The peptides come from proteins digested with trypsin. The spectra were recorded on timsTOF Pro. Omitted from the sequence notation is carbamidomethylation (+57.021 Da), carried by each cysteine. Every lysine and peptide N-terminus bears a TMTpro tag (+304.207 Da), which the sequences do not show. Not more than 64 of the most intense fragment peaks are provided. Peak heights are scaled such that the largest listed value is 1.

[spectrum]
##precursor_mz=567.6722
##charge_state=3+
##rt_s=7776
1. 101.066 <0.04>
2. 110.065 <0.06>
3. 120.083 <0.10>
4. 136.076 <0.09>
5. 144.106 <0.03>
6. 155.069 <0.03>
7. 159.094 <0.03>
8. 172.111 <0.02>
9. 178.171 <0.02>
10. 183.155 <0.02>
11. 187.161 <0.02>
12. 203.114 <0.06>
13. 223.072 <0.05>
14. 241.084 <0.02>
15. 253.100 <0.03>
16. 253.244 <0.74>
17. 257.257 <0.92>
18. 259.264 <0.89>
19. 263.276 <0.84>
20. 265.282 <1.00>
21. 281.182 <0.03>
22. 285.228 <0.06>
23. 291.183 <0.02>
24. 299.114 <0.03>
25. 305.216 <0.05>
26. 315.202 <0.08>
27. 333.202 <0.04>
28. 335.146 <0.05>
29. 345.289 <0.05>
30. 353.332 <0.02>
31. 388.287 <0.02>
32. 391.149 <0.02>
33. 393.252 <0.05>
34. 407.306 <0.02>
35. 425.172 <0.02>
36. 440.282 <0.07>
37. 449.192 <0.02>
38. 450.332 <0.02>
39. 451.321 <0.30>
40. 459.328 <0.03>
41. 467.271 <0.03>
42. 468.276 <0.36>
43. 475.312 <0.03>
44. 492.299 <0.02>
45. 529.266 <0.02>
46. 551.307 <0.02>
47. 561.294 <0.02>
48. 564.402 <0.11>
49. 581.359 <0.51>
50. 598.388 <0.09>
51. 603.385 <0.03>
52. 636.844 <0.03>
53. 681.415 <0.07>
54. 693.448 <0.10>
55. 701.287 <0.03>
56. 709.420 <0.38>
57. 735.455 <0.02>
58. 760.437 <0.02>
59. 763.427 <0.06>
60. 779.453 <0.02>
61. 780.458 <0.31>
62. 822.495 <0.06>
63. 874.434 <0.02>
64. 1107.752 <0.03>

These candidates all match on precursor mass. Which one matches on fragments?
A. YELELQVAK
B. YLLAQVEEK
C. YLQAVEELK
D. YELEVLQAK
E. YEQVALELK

Which one? C, YLQAVEELK. Matching the b and y ions to the spectrum gives 2 for A, 3 for B, 8 for C, 2 for D and 4 for E.

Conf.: 99%
Peaks accounted for:
581.359,b2
709.420,b3
468.276,b1
780.458,b4
451.321,y1
564.402,y2
693.448,y3
136.076,imm Y
440.282,a1
681.415,a3
763.427,b4-17
822.495,y4
305.216,whole tag